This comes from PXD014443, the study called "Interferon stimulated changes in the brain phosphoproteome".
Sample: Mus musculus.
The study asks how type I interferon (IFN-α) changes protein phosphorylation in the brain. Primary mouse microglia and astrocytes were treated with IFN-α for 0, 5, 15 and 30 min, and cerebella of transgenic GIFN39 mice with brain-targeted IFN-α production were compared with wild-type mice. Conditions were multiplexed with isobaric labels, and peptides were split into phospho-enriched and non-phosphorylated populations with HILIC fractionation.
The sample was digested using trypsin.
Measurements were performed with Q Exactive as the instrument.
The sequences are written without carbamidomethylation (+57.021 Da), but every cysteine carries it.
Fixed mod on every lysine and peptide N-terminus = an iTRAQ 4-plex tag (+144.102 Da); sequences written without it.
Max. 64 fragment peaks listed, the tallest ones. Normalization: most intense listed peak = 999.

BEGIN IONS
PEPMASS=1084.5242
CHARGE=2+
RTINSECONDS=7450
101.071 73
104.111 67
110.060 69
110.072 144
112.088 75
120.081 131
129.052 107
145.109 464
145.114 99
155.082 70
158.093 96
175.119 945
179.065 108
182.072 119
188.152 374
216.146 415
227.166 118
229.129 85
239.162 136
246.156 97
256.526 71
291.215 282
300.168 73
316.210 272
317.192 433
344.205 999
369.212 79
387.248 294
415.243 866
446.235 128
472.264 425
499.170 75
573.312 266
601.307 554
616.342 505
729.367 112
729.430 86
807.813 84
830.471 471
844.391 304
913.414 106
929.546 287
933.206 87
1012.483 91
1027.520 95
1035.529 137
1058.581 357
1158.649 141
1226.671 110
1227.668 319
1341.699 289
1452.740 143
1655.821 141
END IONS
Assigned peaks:
175.119: y1
246.156: y2
317.192: y3
446.235: y4
616.342: y6
729.430: y7
830.471: y8
929.546: y9
1058.581: y10
216.146: b1
344.205: b2
415.243: b3
472.264: b4
601.307: b5
729.367: b6
844.391: b7
158.093: y1-17
229.129: y2-17
300.168: y3-17
1226.671: y12-98
1341.699: y13-98
1655.821: y16-98
913.414: b8-98
1012.483: b9-98
188.152: a1
316.210: a2
387.248: a3
573.312: a5
1035.529: p-98(2+)
101.071: imm. Q
112.088: imm. R-17
145.109: cleaved tag
Assignment: AQAGEQDS[+79.9663]VEVTLGLEAAR, probability 99%
Modified residues: phosphorylation on S8
Formula: C84[13C]3H147N25[15N]O36P
Error: +2.7 ppm
Explained intensity: 80%
Bond coverage: 16 of 18
Species: Mus musculus
Observed mass: 2167.034 Da
Order not fixed by the main ion series: S8-V9, G14-L15